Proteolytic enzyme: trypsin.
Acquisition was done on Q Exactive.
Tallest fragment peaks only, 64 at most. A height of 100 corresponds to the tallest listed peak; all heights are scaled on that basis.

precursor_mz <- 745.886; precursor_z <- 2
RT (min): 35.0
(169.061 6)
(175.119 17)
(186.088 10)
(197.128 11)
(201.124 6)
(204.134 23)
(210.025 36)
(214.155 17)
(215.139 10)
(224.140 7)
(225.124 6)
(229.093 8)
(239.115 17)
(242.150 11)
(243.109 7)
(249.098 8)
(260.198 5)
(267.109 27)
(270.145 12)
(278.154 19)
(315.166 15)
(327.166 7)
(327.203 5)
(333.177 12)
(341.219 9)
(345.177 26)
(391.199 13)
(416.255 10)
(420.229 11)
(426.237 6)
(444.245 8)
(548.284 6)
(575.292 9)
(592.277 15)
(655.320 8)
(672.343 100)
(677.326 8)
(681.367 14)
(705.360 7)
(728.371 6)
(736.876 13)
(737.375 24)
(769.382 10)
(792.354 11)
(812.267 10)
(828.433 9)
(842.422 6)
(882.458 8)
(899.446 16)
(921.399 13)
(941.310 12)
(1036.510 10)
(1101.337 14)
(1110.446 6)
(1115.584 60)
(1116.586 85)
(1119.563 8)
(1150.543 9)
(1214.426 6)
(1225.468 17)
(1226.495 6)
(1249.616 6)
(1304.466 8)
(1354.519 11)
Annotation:
ion	m/z
y2	204.134
y5	592.277
y6	705.360
y7	842.422
y8	899.446
y9	1036.510
y10	1150.543
y11	1249.616
b2	242.150
b3	341.219
b2-H2O	224.140
b2-NH3	225.124
b5-NH3	575.292
b7-NH3	769.382
b8-NH3	882.458
a2	214.155
parent-H2O++	736.876
parent-NH3++	737.375
int LVN	327.203
Assignment: QLVNHGHIC(cam)IN(deam)GK 0.90
PTMs: carbamidomethylation on C9 and deamidation on N11
Formula: C63H103N21O19S
Calculated monoisotopic mass: 1489.7460 Da
Backbone bonds with an ion: 8 of 12
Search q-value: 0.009